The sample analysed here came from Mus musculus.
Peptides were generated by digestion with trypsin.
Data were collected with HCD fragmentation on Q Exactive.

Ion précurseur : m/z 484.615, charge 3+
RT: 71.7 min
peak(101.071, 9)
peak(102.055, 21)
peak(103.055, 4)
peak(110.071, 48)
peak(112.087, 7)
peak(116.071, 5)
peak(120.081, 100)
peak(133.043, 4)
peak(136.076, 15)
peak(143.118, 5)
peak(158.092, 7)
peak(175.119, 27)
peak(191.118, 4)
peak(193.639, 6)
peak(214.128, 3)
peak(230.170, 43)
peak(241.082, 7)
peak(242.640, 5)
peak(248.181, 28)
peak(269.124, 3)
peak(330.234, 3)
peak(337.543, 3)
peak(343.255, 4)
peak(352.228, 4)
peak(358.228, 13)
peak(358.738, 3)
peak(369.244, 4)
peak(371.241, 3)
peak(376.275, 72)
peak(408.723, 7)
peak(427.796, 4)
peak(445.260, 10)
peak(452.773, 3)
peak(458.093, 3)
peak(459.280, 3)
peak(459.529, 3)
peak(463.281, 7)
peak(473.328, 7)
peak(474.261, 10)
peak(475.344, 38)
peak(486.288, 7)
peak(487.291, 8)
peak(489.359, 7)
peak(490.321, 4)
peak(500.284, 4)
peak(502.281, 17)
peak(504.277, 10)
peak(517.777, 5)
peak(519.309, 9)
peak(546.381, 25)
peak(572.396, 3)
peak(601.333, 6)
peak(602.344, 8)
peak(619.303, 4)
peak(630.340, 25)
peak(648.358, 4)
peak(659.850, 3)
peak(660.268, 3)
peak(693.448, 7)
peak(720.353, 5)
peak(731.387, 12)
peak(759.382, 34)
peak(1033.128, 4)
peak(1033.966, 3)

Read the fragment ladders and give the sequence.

Given a precursor m/z of 484.615 and a charge of 3+, the neutral mass equals 1450.823 Da.

Here is the y series, read from the C-terminus and starting from water plus a proton (19.018):
y1 376.275: +357.257 = K(+229.16)
y2 475.344: +99.069 = V
y3 546.381: +71.037 = A
y4 693.448: +147.067 = F
Delta mass, final y ion to intact peptide (MH+): 758.38 = a stretch that the mass alone does not identify

Stepping through the b ions from the N-terminus, beginning from a proton (1.007):
b1 358.228: +357.221 = Q with the terminal +229.16
b2 445.260: +87.032 = S
b3 502.281: +57.021 = G
b4 630.340: +128.059 = Q
b5 759.382: +129.042 = E

The peptide matched here is (+229.16)-QSGQEFAVK(+229.16); its mass is calculated as 1450.819 Da.

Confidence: near certain, 99%
What each peak is:
101.071,Q immonium
102.055,E immonium
120.081,F immonium
230.170,intact tag
330.234,a1
358.228,b1
376.275,y1
445.260,b2
475.344,y2
502.281,b3
546.381,y3
602.344,a4
630.340,b4
693.448,y4
731.387,a5
759.382,b5